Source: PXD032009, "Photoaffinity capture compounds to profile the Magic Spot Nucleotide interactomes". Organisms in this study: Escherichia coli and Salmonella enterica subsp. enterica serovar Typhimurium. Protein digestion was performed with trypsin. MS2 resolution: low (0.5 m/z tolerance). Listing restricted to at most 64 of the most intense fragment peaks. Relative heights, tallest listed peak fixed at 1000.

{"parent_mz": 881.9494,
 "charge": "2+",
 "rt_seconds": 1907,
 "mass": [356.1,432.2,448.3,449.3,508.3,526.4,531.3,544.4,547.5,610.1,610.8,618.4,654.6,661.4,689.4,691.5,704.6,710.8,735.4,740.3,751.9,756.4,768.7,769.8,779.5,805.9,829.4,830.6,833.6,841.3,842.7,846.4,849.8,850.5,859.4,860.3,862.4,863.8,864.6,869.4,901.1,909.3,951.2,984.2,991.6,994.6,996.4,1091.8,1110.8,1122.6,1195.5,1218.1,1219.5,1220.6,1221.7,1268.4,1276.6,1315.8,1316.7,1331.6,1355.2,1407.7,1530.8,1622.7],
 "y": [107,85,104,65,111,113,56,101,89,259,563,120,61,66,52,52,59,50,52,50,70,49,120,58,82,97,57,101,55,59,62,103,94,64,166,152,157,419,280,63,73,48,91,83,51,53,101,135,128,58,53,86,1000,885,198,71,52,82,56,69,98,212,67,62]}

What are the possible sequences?
1. ILESTPGQM[+15.9949]TAAVDVSK | almost certain, 98%

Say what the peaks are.
356.1 = b3, 448.3 = y4, 526.4 = b5-H2O, 544.4 = b5, 547.5 = y5, 618.4 = y6, 689.4 = y7, 704.6 = y14^2, 768.7 = y15^2, 1122.6 = y11, 1219.5 = y12, 1220.6 = y12+i, 1315.8 = b13, 1316.7 = b13+i, 1407.7 = y14